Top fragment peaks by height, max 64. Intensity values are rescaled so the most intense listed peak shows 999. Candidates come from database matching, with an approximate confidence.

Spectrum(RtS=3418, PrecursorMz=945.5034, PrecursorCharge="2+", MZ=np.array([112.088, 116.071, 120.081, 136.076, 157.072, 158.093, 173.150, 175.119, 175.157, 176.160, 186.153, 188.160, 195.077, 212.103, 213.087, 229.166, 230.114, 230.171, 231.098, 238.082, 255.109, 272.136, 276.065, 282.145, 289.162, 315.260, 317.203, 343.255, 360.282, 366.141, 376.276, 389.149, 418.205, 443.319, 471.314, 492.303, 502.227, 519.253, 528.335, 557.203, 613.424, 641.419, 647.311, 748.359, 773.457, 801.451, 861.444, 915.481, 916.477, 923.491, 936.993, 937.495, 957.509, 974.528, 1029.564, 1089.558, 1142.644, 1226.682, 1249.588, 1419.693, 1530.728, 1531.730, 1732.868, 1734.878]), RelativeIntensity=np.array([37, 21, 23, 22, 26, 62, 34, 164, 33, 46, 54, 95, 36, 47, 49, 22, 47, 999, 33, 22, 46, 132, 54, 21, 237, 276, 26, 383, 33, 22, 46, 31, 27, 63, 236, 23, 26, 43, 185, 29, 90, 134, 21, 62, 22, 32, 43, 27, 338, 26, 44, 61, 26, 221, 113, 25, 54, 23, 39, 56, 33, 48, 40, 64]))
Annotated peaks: y1 at 175.119; y2 at 289.162; y3 at 418.205; y4 at 519.253; y5 at 647.311; y6 at 748.359; y7 at 861.444; y8 at 974.528; y9 at 1089.558; y10 at 1249.588; y12 at 1419.693; b1 at 343.255; b2 at 471.314; b3 at 528.335; b4 at 641.419; b5 at 801.451; b6 at 916.477; b7 at 1029.564; b8 at 1142.644; y1-NH3 at 158.093; y2-NH3 at 272.136; y4-NH3 at 502.227; y8-NH3 at 957.509; y13-NH3 at 1530.728; a1 at 315.260; a2 at 443.319; a4 at 613.424; a5 at 773.457; prec-NH3++ at 936.993; int. TQ-H2O at 212.103; int. TE-H2O at 213.087; int. TQ at 230.114; int. TE at 231.098; int. C(+57.02)D at 276.065; int. LC(+57.02)D at 389.149; immonium R-NH3 at 112.088; tag ion at 230.171; prec-NH3++ isotope at 937.495; y13-NH3 isotope at 1531.730
Likeliest peptide: (+229.16)-LQGLC(+57.02)DLLTQTENR
P(correct): 99%
Elemental formula: C76[13C]4H137N22[15N]O27S
Explained intensity: 84%
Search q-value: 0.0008
Protein: Dystonin (Dst, Q91ZU6)
Residues: 3575-3588
Precursor neutral mass: 1888.992 Da
Order not fixed by the main ion series: none

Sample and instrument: The biological material was derived from Mus musculus. Experimental condition: strain: C57BL/6 background; material: tibialis anterior muscle; health: mixed: healthy and Duchenne muscular dystrophy models; time: 16 weeks of age; multiplexed genotypes: wild type, mdx, mdx52 (3 mice each); fraction: IEF fraction 36. Protease for the digest: trypsin. Spectra from Q Exactive, fragmentation method HCD.